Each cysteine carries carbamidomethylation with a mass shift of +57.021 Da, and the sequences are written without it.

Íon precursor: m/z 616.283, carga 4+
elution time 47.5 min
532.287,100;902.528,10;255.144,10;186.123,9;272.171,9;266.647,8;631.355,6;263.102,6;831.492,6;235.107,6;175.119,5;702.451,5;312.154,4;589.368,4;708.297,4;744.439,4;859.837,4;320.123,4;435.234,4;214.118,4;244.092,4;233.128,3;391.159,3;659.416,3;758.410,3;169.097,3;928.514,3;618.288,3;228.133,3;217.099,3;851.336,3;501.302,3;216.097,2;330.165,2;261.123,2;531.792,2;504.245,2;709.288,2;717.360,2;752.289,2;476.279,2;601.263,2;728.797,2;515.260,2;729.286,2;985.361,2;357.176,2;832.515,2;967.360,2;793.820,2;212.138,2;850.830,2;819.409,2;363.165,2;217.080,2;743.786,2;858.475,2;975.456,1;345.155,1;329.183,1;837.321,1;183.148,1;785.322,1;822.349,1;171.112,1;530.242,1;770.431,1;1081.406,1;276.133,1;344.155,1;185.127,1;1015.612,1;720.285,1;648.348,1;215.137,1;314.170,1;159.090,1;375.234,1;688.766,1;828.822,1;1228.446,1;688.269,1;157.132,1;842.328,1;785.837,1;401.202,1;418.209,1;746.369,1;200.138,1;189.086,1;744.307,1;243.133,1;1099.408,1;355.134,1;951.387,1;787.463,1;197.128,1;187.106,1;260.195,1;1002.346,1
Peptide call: FDGAINVDITEFQTNLVPYPR + an iron(III) ion in place of three protons (+52.911 Da) (site open)
How sure: 90%
Neutral mass: 2461.103 Da
Annotation: 157.13 -> int. AI-CO, 175.12 -> y1, 185.13 -> int. AI, 186.12 -> int. NV-CO, 197.13 -> int. VP, 200.14 -> int. IN-CO, 214.12 -> int. NV, 215.14 -> int. IT, 216.10 -> int. TN, 228.13 -> int. IN, 233.13 -> int. PY-CO, 235.11 -> a2, 244.09 -> int. DGA, 255.14 -> y2-NH3, 261.12 -> int. PY, 263.10 -> b2, 266.65 -> y4++, 272.17 -> y2, 276.13 -> int. FQ, 320.12 -> b3, 329.18 -> int. TNL, 344.16 -> int. QTN, 357.18 -> int. DGAI, 363.17 -> a4, 391.16 -> b4, 418.21 -> y3-NH3, 435.23 -> y3, 504.25 -> b5, 515.26 -> y4-NH3, 532.29 -> y4, 601.26 -> b6-NH3, 618.29 -> b6, 631.36 -> y5, 717.36 -> b7, 744.44 -> y6, 858.48 -> y7, 1081.41 -> b10-H2O

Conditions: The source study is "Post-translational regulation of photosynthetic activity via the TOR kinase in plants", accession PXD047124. The origin of the sample is Nicotiana benthamiana. Recorded for this sample: material: leaf; treatment: biotin labelling; time: 2 h; extract: streptavidin enrichment of biotinylated proteins. Peptides were generated by digestion with trypsin. Fragmentation was carried out by HCD, with Q Exactive as the instrument.